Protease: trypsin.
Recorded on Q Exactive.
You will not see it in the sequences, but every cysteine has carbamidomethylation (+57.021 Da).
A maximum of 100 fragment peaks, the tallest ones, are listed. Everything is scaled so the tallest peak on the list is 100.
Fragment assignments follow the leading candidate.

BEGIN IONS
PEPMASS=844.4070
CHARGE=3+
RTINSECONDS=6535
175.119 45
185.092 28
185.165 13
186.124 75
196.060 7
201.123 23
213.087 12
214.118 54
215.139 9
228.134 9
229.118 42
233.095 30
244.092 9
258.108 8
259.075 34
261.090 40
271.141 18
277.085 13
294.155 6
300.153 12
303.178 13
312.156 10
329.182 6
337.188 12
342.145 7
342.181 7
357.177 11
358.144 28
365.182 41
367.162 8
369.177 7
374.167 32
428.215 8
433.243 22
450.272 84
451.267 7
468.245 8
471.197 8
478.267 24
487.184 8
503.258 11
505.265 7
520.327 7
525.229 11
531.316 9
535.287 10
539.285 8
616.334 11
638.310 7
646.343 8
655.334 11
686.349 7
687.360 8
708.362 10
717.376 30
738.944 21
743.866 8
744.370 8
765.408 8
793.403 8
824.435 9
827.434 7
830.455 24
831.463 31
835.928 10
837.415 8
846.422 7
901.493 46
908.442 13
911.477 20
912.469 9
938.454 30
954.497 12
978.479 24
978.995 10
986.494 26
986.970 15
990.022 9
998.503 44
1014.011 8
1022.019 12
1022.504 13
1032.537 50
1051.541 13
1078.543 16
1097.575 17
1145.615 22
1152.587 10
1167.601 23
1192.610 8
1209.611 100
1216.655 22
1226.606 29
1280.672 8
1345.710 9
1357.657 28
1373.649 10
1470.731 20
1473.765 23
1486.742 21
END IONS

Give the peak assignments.
y1 (175.119), y4 (503.258), y5 (616.334), y7 (824.435), y8 (911.477), y9 (998.503), y10 (1097.575), y11 (1226.606), y12 (1357.657), y13 (1470.731), y15^2 (835.928), y18^2 (978.479), y19^2 (1014.011), y20^2 (1078.543), b2 (277.085), b2-CH4SO (213.087), b2-H2O (259.075), b3-CH4SO (312.156), b3-H2O (358.144), b4-H2O (487.184), int AGV (228.134), int EAG (258.108), int VEA (300.153), int VEAG (357.177)

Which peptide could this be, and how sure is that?
EM(ox)VEAGVETVIMEVSSHALAQER, 95%

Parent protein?
UDP-N-acetylmuramoyl-L-alanyl-D-glutamate--2,6-diaminopimelate ligase (murE, Q1D0S5), residues 165 to 187.

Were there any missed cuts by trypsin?
The peptide contains none.

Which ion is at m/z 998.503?
At m/z 998.503: y9, corresponding to the last 9 residues (SSHALAQER), charge 1+.